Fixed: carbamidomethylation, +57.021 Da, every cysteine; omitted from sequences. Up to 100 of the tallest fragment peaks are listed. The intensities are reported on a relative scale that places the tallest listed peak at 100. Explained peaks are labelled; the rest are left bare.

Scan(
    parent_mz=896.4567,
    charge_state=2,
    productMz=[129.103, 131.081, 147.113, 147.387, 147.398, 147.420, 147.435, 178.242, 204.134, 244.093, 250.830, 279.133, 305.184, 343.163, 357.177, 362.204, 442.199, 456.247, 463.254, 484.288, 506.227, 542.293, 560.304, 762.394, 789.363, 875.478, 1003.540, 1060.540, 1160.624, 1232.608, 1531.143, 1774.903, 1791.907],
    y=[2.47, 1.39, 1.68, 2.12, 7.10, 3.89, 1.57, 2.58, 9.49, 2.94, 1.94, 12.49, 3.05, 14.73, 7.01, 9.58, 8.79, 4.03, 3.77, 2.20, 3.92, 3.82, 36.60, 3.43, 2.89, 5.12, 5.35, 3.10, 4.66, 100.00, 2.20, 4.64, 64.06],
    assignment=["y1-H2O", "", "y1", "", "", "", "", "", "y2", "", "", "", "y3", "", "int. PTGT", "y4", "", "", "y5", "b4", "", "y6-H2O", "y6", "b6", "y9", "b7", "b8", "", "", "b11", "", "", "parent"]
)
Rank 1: VIRDFMIQGGDPTGTGK - 99%
PTMs: none; Elemental formula: C77H126N22O25S; Calculated monoisotopic mass: 1790.8985 Da; Precursor mass error: +0.2 ppm; Explained intensity: 76%; Bonds covered: 10 of 16; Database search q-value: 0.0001; Residues whose order the peaks leave open: V1-D4, F5-M6, G9-D11

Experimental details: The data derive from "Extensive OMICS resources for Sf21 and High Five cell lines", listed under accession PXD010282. Organisms in this study: Spodoptera frugiperda and Trichoplusia ni. Peptides were produced with trypsin as the protease. These are deconvoluted peaks, so an ion of higher charge, the precursor included, can appear at its 1+ m/z.